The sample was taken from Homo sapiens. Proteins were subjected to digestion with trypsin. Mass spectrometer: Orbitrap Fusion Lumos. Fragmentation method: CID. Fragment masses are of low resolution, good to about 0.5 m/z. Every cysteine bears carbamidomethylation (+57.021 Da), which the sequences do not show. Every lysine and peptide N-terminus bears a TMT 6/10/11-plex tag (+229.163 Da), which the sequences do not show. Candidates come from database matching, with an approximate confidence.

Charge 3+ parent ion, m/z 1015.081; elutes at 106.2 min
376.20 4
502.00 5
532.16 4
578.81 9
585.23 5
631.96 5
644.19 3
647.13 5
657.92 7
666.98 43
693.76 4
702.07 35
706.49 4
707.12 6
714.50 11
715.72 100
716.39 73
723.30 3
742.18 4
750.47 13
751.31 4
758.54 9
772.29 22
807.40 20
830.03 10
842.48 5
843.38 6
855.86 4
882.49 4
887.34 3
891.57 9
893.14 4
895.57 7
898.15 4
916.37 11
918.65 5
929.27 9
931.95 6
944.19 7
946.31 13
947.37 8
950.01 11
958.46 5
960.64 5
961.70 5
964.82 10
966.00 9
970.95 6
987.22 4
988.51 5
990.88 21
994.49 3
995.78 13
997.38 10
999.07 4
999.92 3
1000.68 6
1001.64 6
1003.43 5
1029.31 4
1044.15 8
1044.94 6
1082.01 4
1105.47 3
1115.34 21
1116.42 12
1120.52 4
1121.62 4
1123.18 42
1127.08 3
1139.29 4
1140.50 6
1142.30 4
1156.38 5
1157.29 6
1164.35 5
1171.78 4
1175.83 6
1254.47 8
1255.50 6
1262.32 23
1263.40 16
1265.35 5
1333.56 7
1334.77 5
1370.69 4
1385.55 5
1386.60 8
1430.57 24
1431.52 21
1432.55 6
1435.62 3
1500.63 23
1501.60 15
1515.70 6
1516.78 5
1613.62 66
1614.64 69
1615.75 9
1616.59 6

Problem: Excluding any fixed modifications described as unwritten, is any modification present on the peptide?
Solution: Yes, as follows: phosphorylation on S7 and phosphorylation on S17.

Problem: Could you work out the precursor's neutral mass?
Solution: Taking the proton mass 1.00728 off the m/z and then multiplying by 3 gives 3042.221 Da.

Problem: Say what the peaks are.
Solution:
y_12(2+) 715.72
b_11 iso1 1614.64
b_11 1613.62
y_12-H3PO4(2+) or y_11(2+) 666.98
y_12 1430.57
y_10 1262.32
b_10 1500.63
y_13(2+) 772.29
y_9 1115.34
y_12 iso1 1431.52
y_10 iso1 1263.40
b_10 iso1 1501.60
y_8-H3PO4 946.31
y_9 iso1 1116.42
b_4 714.50
b_14-H3PO4(2+) 916.37
y_14(2+) 830.03
b_14(2+) 964.82
y_7 929.27
b_11-H3PO4(2+) 758.54
b_8-H3PO4(2+) 578.81
b_13(2+) 891.57
y_8-H3PO4 iso1 947.37
b_8 1254.47
y_11 1333.56
b_5 843.38
b_8 iso1 1255.50
b_11-H3PO4 1515.70
b_11-H3PO4 iso1 1516.78
b_9 1385.55
b_6 958.46
b_13-H3PO4(2+) 842.48
b_12(2+) 855.86
y_4 532.16
y_17-H3PO4(2+) 994.49
y_13-H3PO4(2+) 723.30

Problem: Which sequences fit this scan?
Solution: LELEEDS(ph)EMDLPAFADS(ph)DDDLER, 99%

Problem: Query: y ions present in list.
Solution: y4, y7, y9, y10, y11, y12, y13 and y14.

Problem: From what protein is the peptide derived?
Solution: Ribosome biogenesis protein BMS1 homolog (BMS1, Q14692), residues 488 to 510.

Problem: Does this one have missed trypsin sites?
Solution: No, none.

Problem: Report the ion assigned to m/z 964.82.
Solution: Peak m/z 964.82 -> b_14(2+): the first 14 residues (LELEEDSEMDLPAF), charge 2+.